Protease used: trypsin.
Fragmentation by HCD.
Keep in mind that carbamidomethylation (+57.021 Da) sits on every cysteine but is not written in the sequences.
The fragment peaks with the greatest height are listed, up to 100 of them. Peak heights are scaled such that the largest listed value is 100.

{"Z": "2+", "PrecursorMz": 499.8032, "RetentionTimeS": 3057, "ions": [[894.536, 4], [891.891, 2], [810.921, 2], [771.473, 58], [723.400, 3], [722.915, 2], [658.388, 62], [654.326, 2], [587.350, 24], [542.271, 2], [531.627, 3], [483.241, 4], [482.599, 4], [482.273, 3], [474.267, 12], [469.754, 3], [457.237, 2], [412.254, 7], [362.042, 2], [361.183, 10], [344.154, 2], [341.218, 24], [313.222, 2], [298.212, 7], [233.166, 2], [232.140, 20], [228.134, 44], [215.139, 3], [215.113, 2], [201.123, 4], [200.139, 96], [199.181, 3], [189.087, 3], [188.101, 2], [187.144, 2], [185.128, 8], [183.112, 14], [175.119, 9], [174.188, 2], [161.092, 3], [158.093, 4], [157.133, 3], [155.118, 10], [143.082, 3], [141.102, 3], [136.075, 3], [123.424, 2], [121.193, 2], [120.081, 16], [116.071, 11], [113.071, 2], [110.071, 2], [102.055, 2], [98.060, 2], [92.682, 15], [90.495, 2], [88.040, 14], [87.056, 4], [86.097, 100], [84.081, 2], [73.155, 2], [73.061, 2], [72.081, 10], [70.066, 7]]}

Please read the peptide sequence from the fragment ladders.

Precursor m/z 499.8032, charge 2+, neutral mass 997.592 Da.

y fragments, read from the C-terminus, starting with one water and one proton (19.018):
y1 175.119: +156.101 = R
y2 232.140: +57.021 = G
y3 361.183: +129.043 = E
y4 474.267: +113.084 = L/I
y5 587.350: +113.083 = L/I
y6 658.388: +71.038 = A
y7 771.473: +113.085 = L/I
From the final y ion to the whole peptide (MH+): 227.13 = a gap, perhaps A + R, or L/I + N, or Q + V

b ladder from the N-terminus, baseline proton = 1.007:
b2 228.134: +227.127 = a gap, perhaps A + R, or L/I + N, or Q + V
b3 341.218: +113.084 = L/I
b4 412.254: +71.036 = A

Together the steps give (227.127 Da)LALLEGR, with each open stretch written as its mass. Read L as L or I.

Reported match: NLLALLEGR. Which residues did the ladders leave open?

227.127 = NL (calculated 227.127)
Calculated mass 997.592 Da; observed 997.592 Da.

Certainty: 0.99
Assignments: 175.119 = y1, 232.140 = y2, 361.183 = y3, 474.267 = y4, 587.350 = y5, 658.388 = y6, 771.473 = y7, 228.134 = b2, 341.218 = b3, 412.254 = b4, 158.093 = y1-NH3, 215.113 = y2-NH3, 344.154 = y3-NH3, 457.237 = y4-NH3, 87.056 = a1, 200.139 = a2, 313.222 = a3, 157.133 = int(LA-CO), 185.128 = int(LA), 298.212 = int(LLA), 86.097 = imm. L/I, 102.055 = imm. E